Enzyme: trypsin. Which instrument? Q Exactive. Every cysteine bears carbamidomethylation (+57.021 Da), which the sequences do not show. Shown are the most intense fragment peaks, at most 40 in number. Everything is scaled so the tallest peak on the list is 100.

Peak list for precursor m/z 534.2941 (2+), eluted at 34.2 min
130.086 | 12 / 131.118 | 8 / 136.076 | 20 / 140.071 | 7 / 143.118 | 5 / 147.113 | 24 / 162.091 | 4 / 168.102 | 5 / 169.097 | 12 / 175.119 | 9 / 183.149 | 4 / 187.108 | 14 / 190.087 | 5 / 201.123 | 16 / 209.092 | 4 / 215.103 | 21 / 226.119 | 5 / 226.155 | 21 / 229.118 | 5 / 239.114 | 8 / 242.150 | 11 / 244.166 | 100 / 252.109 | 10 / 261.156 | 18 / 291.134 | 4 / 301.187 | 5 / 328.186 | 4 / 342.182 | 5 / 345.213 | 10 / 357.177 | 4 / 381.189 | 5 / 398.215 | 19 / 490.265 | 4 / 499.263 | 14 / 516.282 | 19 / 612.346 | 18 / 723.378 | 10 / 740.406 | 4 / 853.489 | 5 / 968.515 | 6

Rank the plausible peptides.
VDLQLTHNK (confident)

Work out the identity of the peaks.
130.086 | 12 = y1-NH3 / 131.118 | 8 = unassigned / 136.076 | 20 = unassigned / 140.071 | 7 = unassigned / 143.118 | 5 = unassigned / 147.113 | 24 = y1 / 162.091 | 4 = unassigned / 168.102 | 5 = unassigned / 169.097 | 12 = unassigned / 175.119 | 9 = unassigned / 183.149 | 4 = unassigned / 187.108 | 14 = a2 / 190.087 | 5 = unassigned / 201.123 | 16 = unassigned / 209.092 | 4 = unassigned / 215.103 | 21 = b2 / 226.119 | 5 = unassigned / 226.155 | 21 = unassigned / 229.118 | 5 = unassigned / 239.114 | 8 = unassigned / 242.150 | 11 = unassigned / 244.166 | 100 = unassigned / 252.109 | 10 = unassigned / 261.156 | 18 = y2 / 291.134 | 4 = unassigned / 301.187 | 5 = unassigned / 328.186 | 4 = b3 / 342.182 | 5 = unassigned / 345.213 | 10 = unassigned / 357.177 | 4 = int. DLQ / 381.189 | 5 = y3-NH3 / 398.215 | 19 = y3 / 490.265 | 4 = unassigned / 499.263 | 14 = y4 / 516.282 | 19 = unassigned / 612.346 | 18 = y5 / 723.378 | 10 = y6-NH3 / 740.406 | 4 = y6 / 853.489 | 5 = y7 / 968.515 | 6 = y8

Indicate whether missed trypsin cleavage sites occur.
Zero.